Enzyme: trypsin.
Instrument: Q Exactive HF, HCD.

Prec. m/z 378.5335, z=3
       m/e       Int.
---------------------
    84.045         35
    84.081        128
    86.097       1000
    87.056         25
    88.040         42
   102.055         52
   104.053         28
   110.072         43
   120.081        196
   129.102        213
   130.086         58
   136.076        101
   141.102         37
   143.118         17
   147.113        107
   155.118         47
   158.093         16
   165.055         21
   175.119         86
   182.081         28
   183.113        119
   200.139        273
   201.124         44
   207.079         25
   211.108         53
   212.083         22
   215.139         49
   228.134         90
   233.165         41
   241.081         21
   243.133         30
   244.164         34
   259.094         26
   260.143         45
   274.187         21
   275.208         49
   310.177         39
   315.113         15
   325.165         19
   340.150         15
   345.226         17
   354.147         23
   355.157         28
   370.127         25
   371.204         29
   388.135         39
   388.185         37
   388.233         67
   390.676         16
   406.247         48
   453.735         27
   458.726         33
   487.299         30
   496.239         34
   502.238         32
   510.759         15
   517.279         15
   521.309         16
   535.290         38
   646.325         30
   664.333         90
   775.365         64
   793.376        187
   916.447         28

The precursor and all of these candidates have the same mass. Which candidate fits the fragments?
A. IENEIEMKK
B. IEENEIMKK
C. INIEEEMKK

Best fit: C

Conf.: secure
Peak labels: 147.113 y1, 275.208 y2, 406.247 y3, 535.290 y4, 664.333 y5, 793.376 y6, 453.735 y7++, 510.759 y8++, 228.134 b2, 129.102 y1-H2O, 130.086 y1-NH3, 517.279 y4-H2O, 646.325 y5-H2O, 775.365 y6-H2O, 388.185 y6-H2O++, 502.238 y8-NH3++, 211.108 b2-NH3, 200.139 a2, 215.139 internal IE-CO, 241.081 internal EE-H2O, 243.133 internal IE, 259.094 internal EE, 260.143 internal MK, 370.127 internal EEE-H2O, 388.135 internal EEE, 84.045 immonium E-H2O, 84.081 immonium K-NH3, 86.097 immonium L/I, 87.056 immonium N, 102.055 immonium E, 104.053 immonium M